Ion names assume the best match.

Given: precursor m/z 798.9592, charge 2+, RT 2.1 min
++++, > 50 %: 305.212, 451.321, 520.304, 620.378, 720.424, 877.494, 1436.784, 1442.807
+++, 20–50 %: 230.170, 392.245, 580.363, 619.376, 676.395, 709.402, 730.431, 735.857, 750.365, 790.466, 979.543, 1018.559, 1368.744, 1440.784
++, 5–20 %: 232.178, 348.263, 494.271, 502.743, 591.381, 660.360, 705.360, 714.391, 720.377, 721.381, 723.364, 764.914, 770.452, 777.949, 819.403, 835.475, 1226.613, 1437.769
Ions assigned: 451.321 [y(1) +K[TMTpro]]; 580.363 [y(2) +E]; 709.402 [y(3) +E]; 877.494 [y(5) +PA]; 392.245 [b(1) +[TMTpro]-S]; 520.304 [b(2) +Q]; 619.376 [b(3) +V]; 720.424 [b(4) +T]; 591.381 [a(3)]; 305.212 [intact tag]
Proposed peptides:
  [TMTpro]-SQVTPAEEK[TMTpro], probability 99%
Modifications: a TMTpro tag on the N-terminus and a TMTpro tag on K9
Elemental formula: C57[13C]14H119N13[15N]4O23
Bonds covered: 7 of 8
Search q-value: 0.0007
Cleavage: one end was not made by the enzyme

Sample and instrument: Sample from Homo sapiens. Cleaved with trypsin. The peptide ions were fragmented by HCD; the mass spectrometer was Orbitrap Astral.